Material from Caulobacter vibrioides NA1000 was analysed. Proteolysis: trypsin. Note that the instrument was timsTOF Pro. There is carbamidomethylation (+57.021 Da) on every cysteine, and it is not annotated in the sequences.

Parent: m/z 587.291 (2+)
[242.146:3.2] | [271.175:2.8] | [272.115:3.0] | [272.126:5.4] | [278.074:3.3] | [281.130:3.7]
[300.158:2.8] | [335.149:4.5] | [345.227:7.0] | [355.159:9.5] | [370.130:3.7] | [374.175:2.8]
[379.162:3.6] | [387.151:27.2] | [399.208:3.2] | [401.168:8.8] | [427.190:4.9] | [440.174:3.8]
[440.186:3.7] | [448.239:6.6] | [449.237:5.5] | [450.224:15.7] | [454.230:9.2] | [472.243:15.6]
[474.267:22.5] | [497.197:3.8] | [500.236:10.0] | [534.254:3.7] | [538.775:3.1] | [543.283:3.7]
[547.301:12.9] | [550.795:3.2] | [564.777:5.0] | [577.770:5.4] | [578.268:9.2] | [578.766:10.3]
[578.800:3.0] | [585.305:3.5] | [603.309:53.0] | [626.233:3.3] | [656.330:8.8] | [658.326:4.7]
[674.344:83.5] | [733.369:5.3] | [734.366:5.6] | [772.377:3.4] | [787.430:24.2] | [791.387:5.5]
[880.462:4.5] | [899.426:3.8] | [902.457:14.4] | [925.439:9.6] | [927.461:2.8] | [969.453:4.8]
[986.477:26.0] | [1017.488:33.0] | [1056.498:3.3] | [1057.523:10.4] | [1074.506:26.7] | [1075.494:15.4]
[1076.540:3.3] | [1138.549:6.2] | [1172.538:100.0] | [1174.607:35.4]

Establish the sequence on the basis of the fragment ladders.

Given a precursor m/z of 587.291 and a charge of 2+, the neutral mass equals 1172.567 Da.

Stepping through the y ions from the C-terminus, beginning from water plus a proton (19.018):
y? 345.227: +326.209 = residues not identified by this step
y? 474.267: +129.040 = E
y? 603.309: +129.042 = E
y? 674.344: +71.035 = A
y? 787.430: +113.086 = L/I
y? 902.457: +115.027 = D
y? 1017.488: +115.031 = D
y? 1074.506: +57.018 = G
What is left from the last y ion to MH+: 99.07 = V

b ions in order from the N-terminus, measured from a proton (1.007):
b? 272.126: +271.119 = tentatively D + R, order unknown
b? 387.151: +115.025 = D
b? 500.236: +113.085 = L/I

Sequence with mass gaps: VGDDLAEE(326.209 Da). Any L could be I.

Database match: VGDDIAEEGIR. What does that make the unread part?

GIR accounts for the 326.209 gap (calc. 326.207).
Its calculated mass is 1172.567 Da, and the precursor gives 1172.567.

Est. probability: 0.99
Identified fragments: [(271.175, "y2-NH3+"), (272.126, "b3+"), (345.227, "y3+"), (387.151, "b4+"), (401.168, "int. GDDI"), (472.243, "a5+"), (474.267, "y4+"), (500.236, "b5+"), (585.305, "y5-H2O+"), (603.309, "y5+"), (656.330, "y6-H2O+"), (674.344, "y6+"), (787.430, "y7+"), (902.457, "y8+"), (1017.488, "y9+"), (1056.498, "y10-H2O+"), (1074.506, "y10+")]